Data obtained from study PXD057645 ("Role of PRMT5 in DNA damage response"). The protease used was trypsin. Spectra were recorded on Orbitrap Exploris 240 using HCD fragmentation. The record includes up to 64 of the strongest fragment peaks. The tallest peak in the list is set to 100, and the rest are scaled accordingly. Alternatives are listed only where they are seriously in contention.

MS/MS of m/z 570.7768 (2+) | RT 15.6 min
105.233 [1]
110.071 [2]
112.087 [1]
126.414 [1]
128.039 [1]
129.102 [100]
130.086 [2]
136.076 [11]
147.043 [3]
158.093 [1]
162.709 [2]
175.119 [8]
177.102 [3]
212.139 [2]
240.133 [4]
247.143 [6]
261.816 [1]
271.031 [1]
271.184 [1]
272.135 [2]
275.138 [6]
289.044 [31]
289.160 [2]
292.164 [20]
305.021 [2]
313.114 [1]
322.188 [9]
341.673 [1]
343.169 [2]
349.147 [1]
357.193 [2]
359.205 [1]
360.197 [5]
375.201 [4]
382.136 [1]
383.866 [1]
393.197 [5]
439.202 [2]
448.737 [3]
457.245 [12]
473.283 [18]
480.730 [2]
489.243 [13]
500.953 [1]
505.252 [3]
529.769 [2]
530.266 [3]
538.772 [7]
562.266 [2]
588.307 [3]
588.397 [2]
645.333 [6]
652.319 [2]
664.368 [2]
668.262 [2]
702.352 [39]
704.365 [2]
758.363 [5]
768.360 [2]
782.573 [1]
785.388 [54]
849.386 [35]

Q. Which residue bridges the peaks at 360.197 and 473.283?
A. Peak-to-peak difference 113.086; matches leucine or isoleucine (L/I), residue mass 113.084.

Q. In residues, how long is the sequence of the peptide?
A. Its length is 10 residues.

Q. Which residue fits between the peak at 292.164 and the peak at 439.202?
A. For a gap of 147.038, the match is methionine (M) with oxidation, with residue mass 147.035.

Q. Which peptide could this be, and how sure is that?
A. YKM[Oxidation]GGDIANR
Match probability: 0.99

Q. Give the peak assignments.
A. 112.087 = Imm-R-NH3, 136.076 = Imm-Y, 158.093 = y1-NH3, 175.119 = y1, 272.135 = y2-NH3, 275.138 = b2-NH3, 289.160 = y2, 292.164 = b2, 343.169 = y3-NH3, 360.197 = y3, 375.201 = b3-CH4SO, 439.202 = b3, 457.245 = y9-CH4SO(2+), 473.283 = y4, 480.730 = y9-NH3(2+), 489.243 = y9(2+), 538.772 = precursor-CH4SO(2+), 562.266 = precursor-NH3(2+), 588.307 = y5, 645.333 = y6, 668.262 = b6, 702.352 = y7, 785.388 = y8-CH4SO, 849.386 = y8

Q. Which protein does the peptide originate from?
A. Proliferation-associated protein 2G4 (PA2G4, Q9UQ80), residues 21 to 30.

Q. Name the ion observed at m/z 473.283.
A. The ion at m/z 473.283 is y4, corresponding to the last 4 residues (IANR), charge 1+.

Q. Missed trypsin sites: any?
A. Missed cleavage count: 1; located after K2.